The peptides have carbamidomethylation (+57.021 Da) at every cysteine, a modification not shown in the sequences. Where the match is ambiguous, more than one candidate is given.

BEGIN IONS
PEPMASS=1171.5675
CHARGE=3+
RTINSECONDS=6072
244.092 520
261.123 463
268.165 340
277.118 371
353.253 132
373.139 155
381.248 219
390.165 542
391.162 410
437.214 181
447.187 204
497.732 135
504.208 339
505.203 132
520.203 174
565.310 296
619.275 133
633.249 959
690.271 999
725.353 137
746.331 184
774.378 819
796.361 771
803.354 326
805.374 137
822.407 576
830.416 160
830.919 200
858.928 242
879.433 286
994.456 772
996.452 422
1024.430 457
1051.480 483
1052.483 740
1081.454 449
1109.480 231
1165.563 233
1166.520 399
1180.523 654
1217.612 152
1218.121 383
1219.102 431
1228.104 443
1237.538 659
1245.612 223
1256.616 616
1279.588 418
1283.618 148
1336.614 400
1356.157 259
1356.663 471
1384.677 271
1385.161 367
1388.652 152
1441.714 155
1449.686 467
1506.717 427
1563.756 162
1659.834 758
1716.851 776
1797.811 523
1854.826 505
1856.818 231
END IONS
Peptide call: M(+15.99)AFESELGAQPPLGFFDPLGLVADGDQEKFDR
Estimated confidence: possible
Runners-up: MAFESELGAQP(+15.99)PLGFFDPLGLVADGDQEKFDR [unlikely]; MAFESELGAQPP(+15.99)LGFFDPLGLVADGDQEKFDR [unlikely]
These differ only in where the modification sits.
Organism: Phaeodactylum tricornutum
Fragment assignments, taking the likeliest candidate:
  994.456 y8
  1659.834 y15
  1180.523 y10
  822.407 y6
  244.092 int. ADG
  1449.686 y13
  1279.588 y11
  268.165 int. PLG
  565.310 y4
  1165.563 precursor-H2O^3+
  1109.480 y9
  381.248 int. PLGL
  830.919 y15^2+ M+1
  437.214 y3
  830.416 y15^2+
  725.353 y13^2+
  805.374 y6-NH3
  497.732 y8^2+

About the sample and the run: Sample from Phaeodactylum tricornutum. The study follows the in vivo localisation of fluorescently tagged iron starvation induced proteins in the diatom Phaeodactylum tricornutum under different iron sources and iron status. A global proteomic analysis compared iron-deficient cells with iron-deficient cells exposed to the siderophore-analogue gallium-desferrichrome (Ga(III)-DFCH) to identify cellular responses to siderophores. Sample details: material: cells. Digest: trypsin. The mass spectrometer was Q Exactive Plus.